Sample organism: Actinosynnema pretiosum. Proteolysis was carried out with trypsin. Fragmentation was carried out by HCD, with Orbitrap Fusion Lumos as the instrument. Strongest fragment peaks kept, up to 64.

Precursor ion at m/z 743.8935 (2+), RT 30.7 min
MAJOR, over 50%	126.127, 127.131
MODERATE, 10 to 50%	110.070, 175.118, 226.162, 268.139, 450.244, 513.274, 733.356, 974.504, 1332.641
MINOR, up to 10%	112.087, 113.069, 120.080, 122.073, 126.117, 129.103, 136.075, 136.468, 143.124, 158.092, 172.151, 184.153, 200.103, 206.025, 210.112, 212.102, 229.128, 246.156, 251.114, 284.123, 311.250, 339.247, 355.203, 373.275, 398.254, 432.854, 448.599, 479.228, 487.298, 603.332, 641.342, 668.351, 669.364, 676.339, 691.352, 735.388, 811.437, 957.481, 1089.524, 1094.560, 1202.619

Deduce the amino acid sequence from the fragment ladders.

The precursor appears at m/z 743.8935 with charge 2+; its neutral mass is 1485.772 Da.

The y ladder begins at 19.018 (water plus a proton) and is read from the C-terminus:
y1 175.118: +156.100 = R
y2 246.156: +71.038 = A
y4 450.244: +204.088 = tentatively F + G, order unknown
y6 676.339: +226.095 = tentatively E + P, order unknown
y7 733.356: +57.017 = G
y9 974.504: +241.148 = tentatively L/I + Q, order unknown
y10 1089.524: +115.020 = D
y11 1202.619: +113.095 = L/I
From the end of the y ladder to the whole peptide (MH+): 284.16 = tentatively Q + R, order unknown

b ladder (N-terminus first), start = proton (1.007):
b ion 398.254: +397.247 = a gap that this step does not resolve
b ion 513.274: +115.020 = D
b ion 641.342: +128.068 = Q
b ion 811.437: +170.095 = tentatively A + V, or G + L/I, order unknown
b ion 1094.560: +283.123 = tentatively P + W, order unknown
Last b -> MH+ - H2O (whole peptide): 374.21 = a gap that this step does not resolve

b 641.342 plus y 733.356 differs from the neutral mass plus two protons by 113.09 = L/I
b 1094.560 plus y 450.244 differs from the neutral mass plus two protons by 57.02 = G
b 1094.560 plus y 246.156 differs from the neutral mass plus two protons by 147.07 = F

The steps fix [284.16]LDQLG[226.095]GFAR, where a mass stands for residues that they leave open. Read L as L or I.

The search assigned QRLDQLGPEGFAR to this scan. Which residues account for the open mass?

Gap 284.16 -> QR (284.160)
Gap 226.095 -> PE (226.095)
Its calculated mass is 1485.769 Da, and the precursor gives 1485.772.

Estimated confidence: secure
Fragment ions: Imm-R-17 at 112.087, Imm-F at 120.080, y1-17 at 158.092, y1 at 175.118, y2-17 at 229.128, y2 at 246.156, b2-17 at 268.139, int(GPE) at 284.123, b3 at 398.254, y4 at 450.244, b4 at 513.274, b5 at 641.342, y6 at 676.339, y7 at 733.356, prec-17^2+ at 735.388, b7 at 811.437, y9-17 at 957.481, y9 at 974.504, y10 at 1089.524, b10 at 1094.560, y11 at 1202.619